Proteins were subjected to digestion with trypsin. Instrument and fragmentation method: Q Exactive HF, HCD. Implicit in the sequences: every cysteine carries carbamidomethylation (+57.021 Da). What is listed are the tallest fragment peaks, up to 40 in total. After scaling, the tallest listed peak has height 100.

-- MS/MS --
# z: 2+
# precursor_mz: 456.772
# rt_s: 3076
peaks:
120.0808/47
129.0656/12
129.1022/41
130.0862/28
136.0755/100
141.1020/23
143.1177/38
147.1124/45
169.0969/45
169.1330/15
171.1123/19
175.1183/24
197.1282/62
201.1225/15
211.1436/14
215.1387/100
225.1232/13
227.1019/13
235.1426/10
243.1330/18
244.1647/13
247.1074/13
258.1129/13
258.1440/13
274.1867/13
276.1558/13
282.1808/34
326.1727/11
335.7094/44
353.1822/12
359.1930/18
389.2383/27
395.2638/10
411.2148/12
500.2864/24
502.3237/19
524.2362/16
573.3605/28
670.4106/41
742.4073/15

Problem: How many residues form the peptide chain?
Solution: Length: 8 residues.

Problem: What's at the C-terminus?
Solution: Lysine, symbol K.

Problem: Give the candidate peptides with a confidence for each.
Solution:
- ELPAILEK (almost certain)

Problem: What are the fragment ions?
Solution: y1 = 147.1124, y2 = 276.1558, y3 = 389.2383, y4 = 502.3237, y5 = 573.3605, y6 = 670.4106, y6^2 = 335.7094, b2 = 243.1330, y1-18 = 129.1022, y1-17 = 130.0862, y2-18 = 258.1440, b2-18 = 225.1232, a2 = 215.1387, internal-LPA = 282.1808, internal-LPAI = 395.2638

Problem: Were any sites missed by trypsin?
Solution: No missed sites.

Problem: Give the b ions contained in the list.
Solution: b2.

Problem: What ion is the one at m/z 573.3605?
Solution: m/z: 573.3605 | Ion: y5 | Description: the last 5 residues (AILEK), charge 1+

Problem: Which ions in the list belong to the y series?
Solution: y1, y2, y3, y4, y5 and y6.